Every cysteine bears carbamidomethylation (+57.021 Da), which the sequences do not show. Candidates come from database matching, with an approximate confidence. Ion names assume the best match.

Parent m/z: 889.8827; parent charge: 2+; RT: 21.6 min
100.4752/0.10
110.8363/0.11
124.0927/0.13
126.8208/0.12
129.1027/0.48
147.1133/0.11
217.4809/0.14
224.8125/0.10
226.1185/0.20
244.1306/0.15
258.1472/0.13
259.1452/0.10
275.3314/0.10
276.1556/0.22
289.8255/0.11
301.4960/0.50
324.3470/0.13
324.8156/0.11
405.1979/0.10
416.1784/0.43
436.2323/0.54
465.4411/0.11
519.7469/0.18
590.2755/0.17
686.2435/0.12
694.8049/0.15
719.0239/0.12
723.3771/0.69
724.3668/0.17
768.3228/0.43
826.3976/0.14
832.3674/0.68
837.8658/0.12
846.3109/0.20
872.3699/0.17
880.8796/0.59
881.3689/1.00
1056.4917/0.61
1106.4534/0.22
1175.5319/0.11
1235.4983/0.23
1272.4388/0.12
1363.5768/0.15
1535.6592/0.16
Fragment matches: 129.10 y_1-H2O, 147.11 y_1, 226.12 b_2-H2O, 244.13 b_2, 258.15 y_2-H2O, 276.16 y_2, 405.20 y_3, 416.18 b_4, 590.28 y_5, 768.32 y_13++, 832.37 y_14++, 880.88 precursor-H2O++, 881.37 precursor-NH3++, 1106.45 y_9, 1235.50 y_10, 1363.58 y_11, 1535.66 y_13
Candidate: DKGDKEEEEEANEEK (confident, 99%)
Elemental formula: C70H111N19O35
Precursor mass error: +1.0 ppm
Backbone bonds with an ion: 9 of 14
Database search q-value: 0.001
Measured neutral mass: 1777.751 Da

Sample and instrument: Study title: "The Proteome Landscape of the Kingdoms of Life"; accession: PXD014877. A survey of the proteomes of about 100 taxonomically diverse organisms from all kingdoms of life (bacteria, archaea, protists, fungi, plants, animals), measured with one standardized workflow using a microstructured chromatography column. Eukaryotic digests were split into 8 high-pH reversed-phase fractions, while prokaryotes were measured as single runs. The data are used to compare proteome composition across species and to train peptide property prediction. Sample details: organism: Gallus gallus; fraction: high-pH fraction 7. The protease here was trypsin. The fragmentation method was HCD, and the measurements were made on Q Exactive.